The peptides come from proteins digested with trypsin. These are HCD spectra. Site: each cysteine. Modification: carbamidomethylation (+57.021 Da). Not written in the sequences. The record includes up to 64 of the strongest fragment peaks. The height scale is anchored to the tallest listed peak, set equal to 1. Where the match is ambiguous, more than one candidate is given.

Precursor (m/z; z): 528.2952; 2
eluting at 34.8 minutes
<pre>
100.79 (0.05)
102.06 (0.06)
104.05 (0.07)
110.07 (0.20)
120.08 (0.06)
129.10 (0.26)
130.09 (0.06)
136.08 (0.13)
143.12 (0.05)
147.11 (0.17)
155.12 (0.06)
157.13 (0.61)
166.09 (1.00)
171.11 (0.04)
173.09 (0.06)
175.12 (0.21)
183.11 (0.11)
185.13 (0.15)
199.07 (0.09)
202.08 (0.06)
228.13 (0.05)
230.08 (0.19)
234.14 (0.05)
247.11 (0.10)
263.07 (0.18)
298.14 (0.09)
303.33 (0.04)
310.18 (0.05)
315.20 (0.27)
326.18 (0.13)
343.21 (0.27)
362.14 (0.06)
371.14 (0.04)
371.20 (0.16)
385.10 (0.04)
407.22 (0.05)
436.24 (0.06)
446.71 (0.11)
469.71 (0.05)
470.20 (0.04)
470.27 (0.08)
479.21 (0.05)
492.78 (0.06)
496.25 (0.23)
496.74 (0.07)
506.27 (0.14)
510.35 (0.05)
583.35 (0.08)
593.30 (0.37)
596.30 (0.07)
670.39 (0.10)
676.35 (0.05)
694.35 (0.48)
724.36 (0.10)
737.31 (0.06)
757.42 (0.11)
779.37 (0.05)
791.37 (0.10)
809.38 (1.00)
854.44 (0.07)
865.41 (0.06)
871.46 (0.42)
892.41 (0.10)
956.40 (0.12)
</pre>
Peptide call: ALNSSLVHSK - 99%
Formula: C45H78N14O15; Calculated mass: 1054.5771 Da; Neutral mass: 1054.576 Da; Termini: one end was not made by the enzyme; Residues whose order the peaks leave open: none
Peak labels: 110.07 imm H, 129.10 y1-H2O, 130.09 y1-NH3, 147.11 y1, 157.13 a2, 185.13 b2, 234.14 y2, 371.20 y3, 436.24 y8++, 470.27 y4, 492.78 y9++, 583.35 y5, 670.39 y6, 757.42 y7, 854.44 y8-NH3, 871.46 y8